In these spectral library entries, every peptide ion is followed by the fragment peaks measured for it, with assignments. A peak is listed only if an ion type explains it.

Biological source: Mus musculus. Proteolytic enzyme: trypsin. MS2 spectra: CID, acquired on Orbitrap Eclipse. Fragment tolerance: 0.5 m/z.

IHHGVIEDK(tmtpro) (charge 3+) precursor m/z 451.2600
194.8 [3] = b3++
251.4 [4] = b2
272.7 [4] = b5++
283.7 [18] = y2++
329.2 [33] = b6++
348.3 [9] = y3++
384.9 [3] = b7-H2O++
388.4 [7] = b3
393.9 [100] = b7++
404.9 [25] = y4++
442.4 [6] = b8-H2O++
445.3 [5] = b4
544.5 [43] = b5
551.4 [6] = y7++
566.5 [72] = y2
619.9 [4] = y8++
657.5 [26] = b6
658.5 [7] = b6 13C
677.4 [9] = y3-H2O
695.5 [27] = y3
696.6 [4] = y3 13C
786.5 [9] = b7
787.4 [2] = b7 13C
901.5 [1] = b8
How sure: almost certain

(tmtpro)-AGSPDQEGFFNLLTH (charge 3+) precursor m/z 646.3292
370.2 [19] = y3
495.3 [63] = b7++
520.4 [60] = b3
523.9 [67] = b8++
539.5 [9] = y9++
579.4 [11] = y5-H2O
597.5 [100] = y5 or b9++
599.5 [8] = b4-H2O
603.3 [11] = y10++
670.9 [17] = b10++
709.4 [12] = y12++
732.5 [19] = b5
744.5 [83] = y6
745.5 [8] = y6 13C
784.5 [70] = b12++
841.1 [30] = b13++
891.5 [43] = y7 or b14++
948.6 [75] = y8
1077.6 [18] = y9
How sure: almost certain

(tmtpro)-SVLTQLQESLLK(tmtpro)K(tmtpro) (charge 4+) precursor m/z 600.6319
442.4 [77] = y2++
451.5 [59] = y1
473.9 [22] = b6++
491.5 [4] = b2
499.0 [99] = y3++
538.0 [8] = b7++
555.5 [16] = y4++
637.0 [26] = b9-H2O++
645.9 [11] = b9++
663.6 [17] = y6++
693.5 [100] = b10-H2O++
702.6 [20] = b10++
705.6 [3] = b4
727.5 [14] = y7++
759.1 [58] = b11++
784.1 [2] = y8++
833.6 [12] = b5
946.6 [9] = b6
How sure: almost certain